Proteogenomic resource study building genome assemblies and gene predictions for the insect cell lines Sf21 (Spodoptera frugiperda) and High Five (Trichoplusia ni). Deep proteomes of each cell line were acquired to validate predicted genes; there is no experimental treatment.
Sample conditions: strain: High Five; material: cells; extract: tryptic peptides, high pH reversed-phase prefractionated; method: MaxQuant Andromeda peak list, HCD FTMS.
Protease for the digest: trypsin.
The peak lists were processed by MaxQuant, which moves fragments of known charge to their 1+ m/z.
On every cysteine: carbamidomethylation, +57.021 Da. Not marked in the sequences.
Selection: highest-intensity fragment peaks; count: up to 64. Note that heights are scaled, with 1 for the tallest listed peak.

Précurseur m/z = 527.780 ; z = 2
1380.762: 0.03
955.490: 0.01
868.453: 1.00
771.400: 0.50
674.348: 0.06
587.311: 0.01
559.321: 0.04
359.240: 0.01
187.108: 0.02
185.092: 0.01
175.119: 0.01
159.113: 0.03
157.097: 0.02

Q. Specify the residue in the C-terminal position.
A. Residue: arginine (R).

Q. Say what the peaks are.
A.
y(1) +R: 175.119
y(3) +AL: 359.240
y(5) +AE: 559.321
y(6) +D: 674.348
y(7) +P: 771.400
y(8) +P: 868.453
y(9) +S: 955.490
b(2) +VS: 187.108
a(2): 159.113
internal SP-28: 157.097
internal SP: 185.092

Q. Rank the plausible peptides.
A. VSPPDAEALR (confidence 99%)